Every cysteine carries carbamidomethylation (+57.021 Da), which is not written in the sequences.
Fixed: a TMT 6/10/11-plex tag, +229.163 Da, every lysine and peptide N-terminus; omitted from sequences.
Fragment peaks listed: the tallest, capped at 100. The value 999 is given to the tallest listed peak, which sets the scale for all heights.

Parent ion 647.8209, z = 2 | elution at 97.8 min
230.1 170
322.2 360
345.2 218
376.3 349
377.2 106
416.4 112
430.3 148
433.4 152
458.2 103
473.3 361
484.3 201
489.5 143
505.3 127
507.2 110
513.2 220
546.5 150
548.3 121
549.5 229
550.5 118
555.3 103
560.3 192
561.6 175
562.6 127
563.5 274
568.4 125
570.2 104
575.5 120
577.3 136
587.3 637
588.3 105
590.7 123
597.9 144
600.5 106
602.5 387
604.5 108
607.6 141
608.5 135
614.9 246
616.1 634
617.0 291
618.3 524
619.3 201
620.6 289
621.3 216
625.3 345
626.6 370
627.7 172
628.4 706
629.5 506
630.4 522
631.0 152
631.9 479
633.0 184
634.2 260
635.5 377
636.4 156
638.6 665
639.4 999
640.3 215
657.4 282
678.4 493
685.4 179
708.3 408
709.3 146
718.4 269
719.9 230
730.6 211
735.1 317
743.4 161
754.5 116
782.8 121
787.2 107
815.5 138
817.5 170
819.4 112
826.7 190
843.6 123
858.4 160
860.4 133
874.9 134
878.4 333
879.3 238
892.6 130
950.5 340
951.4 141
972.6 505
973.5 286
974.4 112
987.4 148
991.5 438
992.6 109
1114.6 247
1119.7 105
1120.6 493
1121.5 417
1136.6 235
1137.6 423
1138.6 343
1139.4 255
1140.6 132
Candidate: DLEMCIER [confident]
Molecular formula: C50[13C]4H92N13[15N]O18S2; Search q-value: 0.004
Ion assignments: 345.2: b1; 430.3: a2; 458.2: b2; 560.3: y4-NH3; 577.3: y4; 587.3: b3; 588.3: b3 iso1; 638.6: precursor-H2O++; 708.3: y5; 709.3: y5 iso1; 718.4: b4; 819.4: y6-H2O; 860.4: b5-H2O; 878.4: b5; 879.3: b5 iso1; 950.5: y7; 951.4: y7 iso1; 991.5: b6; 992.6: b6 iso1; 1120.6: b7; 1121.5: b7 iso1

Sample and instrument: Species sampled: Homo sapiens. Peptides were generated by digestion with trypsin. Instrument: Orbitrap Fusion; fragmentation: CID. Fragment m/z values are accurate only to about 0.5.